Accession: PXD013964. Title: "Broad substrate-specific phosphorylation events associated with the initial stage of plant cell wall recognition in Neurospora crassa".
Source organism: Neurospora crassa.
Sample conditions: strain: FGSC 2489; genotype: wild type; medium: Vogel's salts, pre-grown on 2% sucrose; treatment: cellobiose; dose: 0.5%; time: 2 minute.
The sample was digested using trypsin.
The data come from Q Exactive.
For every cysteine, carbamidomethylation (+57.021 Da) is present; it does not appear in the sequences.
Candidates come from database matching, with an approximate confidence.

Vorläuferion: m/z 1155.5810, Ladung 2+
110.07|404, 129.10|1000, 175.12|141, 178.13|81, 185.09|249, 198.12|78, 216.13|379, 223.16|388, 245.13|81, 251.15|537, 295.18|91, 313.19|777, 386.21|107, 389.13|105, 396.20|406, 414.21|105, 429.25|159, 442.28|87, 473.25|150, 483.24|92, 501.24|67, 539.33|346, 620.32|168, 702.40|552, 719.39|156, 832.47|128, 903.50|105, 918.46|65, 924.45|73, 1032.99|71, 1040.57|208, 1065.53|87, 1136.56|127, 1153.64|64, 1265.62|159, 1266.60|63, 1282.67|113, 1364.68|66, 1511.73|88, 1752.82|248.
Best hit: HLYSLNANDEIHALVFSPNR (almost certain, 99%)
Precursor error: -3.4 ppm
Intensity explained: 44%
Cleavages seen: 14 of 19
Protein's organism: Neurospora crassa
Observed mass: 2309.147 Da
Peak labels: 251.15: b2; 396.20: b3-18; 110.07: imm. H; 223.16: a2; 185.09: int. SP; 1040.57: y9; 620.32: y5; 719.39: y6; 473.25: y4; 175.12: y1; 832.47: y7; 1282.67: y11; 386.21: y3; 903.50: y8; 414.21: b3; 483.24: b4-18; 1511.73: y13; 501.24: b4; 1153.64: y10